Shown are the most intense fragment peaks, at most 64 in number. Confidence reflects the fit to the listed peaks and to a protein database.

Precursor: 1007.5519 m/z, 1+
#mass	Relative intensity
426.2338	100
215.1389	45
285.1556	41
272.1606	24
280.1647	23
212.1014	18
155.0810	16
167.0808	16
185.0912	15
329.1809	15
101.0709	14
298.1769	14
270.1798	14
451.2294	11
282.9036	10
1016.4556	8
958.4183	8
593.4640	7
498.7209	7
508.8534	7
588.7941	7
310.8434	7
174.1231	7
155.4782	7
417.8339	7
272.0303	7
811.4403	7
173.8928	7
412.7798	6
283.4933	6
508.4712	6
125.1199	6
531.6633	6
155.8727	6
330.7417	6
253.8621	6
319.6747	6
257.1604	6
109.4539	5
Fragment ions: 215.1389 is y2 +PV, 272.1606 is y3 +G, 329.1809 is y4 +G, 426.2338 is y5 +P, 285.1556 is b3 +VGQ, 451.2294 is b5-H2O, 257.1604 is a3, 155.0810 is internal PG, 167.0808 is internal PS-H2O, 185.0912 is internal PS, 212.1014 is internal PGG, 280.1647 is internal PSI-H2O, 298.1769 is internal PSI, 101.0709 is immonium Q
Plausible peptides:
* VGQPSIPGGPV: 0.99
Modified residues: none
Chemical formula: C45H74N12O14
Matched intensity: 67%
Bond coverage: 5 of 10
Precursor neutral mass: 1006.545 Da
Order not shown by the fragments: V1-Q3, P4-I6, P10-V11

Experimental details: Sample species: Homo sapiens. The peptides under study were measured in the absence of a protease digestion step. How were the ions fragmented? By HCD.